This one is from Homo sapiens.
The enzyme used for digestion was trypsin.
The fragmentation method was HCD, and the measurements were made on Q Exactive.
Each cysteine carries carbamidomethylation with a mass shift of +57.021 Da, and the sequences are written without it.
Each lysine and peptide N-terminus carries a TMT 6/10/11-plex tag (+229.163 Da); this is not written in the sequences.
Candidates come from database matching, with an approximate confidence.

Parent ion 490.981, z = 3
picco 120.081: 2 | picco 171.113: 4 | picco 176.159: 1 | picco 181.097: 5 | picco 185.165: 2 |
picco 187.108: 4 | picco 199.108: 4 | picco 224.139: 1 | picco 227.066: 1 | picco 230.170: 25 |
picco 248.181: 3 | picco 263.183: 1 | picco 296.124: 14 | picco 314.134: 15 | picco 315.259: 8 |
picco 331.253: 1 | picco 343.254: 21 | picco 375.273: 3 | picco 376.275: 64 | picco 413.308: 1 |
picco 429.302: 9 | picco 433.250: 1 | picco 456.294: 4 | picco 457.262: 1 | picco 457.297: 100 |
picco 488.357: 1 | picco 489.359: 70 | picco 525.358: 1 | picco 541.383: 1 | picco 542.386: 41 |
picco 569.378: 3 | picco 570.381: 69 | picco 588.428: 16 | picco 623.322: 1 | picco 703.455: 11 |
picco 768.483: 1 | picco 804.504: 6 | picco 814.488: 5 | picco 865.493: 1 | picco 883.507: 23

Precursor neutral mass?
1469.921 Da, i.e. (m/z − 1.00728) × 3.

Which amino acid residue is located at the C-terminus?
It is lysine (K).

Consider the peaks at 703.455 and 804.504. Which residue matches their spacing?
Measured gap 101.049 versus residue mass 101.048: a match to threonine (T).

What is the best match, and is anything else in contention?
LNIPTDVLK
How sure: 99%

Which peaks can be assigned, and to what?
376.275: y1
489.359: y2
588.428: y3
703.455: y4
804.504: y5
343.254: b1
457.297: b2
570.381: b3
768.483: b5
883.507: b6
865.493: b6-H2O
315.259: a1
429.302: a2
542.386: a3
171.113: int. PT-CO
181.097: int. PT-H2O
199.108: int. PT
296.124: int. PTD-H2O
314.134: int. PTD
230.170: cleaved tag